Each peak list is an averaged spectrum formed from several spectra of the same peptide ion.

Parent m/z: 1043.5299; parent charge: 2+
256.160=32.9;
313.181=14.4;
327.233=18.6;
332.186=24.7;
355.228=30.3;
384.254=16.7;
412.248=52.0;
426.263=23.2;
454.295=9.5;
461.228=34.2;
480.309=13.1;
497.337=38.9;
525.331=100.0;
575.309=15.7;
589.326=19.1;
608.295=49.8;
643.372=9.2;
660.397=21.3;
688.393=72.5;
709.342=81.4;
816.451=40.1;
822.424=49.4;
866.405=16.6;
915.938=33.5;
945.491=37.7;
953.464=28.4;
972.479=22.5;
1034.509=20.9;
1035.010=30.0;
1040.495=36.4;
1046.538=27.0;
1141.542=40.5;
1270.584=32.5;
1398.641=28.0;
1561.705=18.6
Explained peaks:
* 332.186 = y3
* 461.228 = y4
* 608.295 = y5
* 709.342 = y6
* 822.424 = y7
* 953.464 = y8
* 1040.495 = y9
* 1141.542 = y10
* 1270.584 = y11
* 1398.641 = y12
* 1561.705 = y13
* 866.405 = y15(2+)
* 915.938 = y16(2+)
* 972.479 = y17(2+)
* 256.160 = b3
* 355.228 = b4
* 412.248 = b5
* 525.331 = b6
* 688.393 = b7
* 816.451 = b8
* 945.491 = b9
* 1046.538 = b10
* 327.233 = a4
* 384.254 = a5
* 497.337 = a6
* 660.397 = a7
* 1034.509 = p-18(2+)
* 1035.010 = p-17(2+)
Putative peptide: AALVGLYQETSMLTFEGQK
Conf.: confident, 99%
PTMs: none
Molecular formula: C93H148N22O30S
Calculated monoisotopic mass: 2085.0452 Da
Order taken from the database: G17-K19

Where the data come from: organism=Zea mays. Fragmentation mode: CID.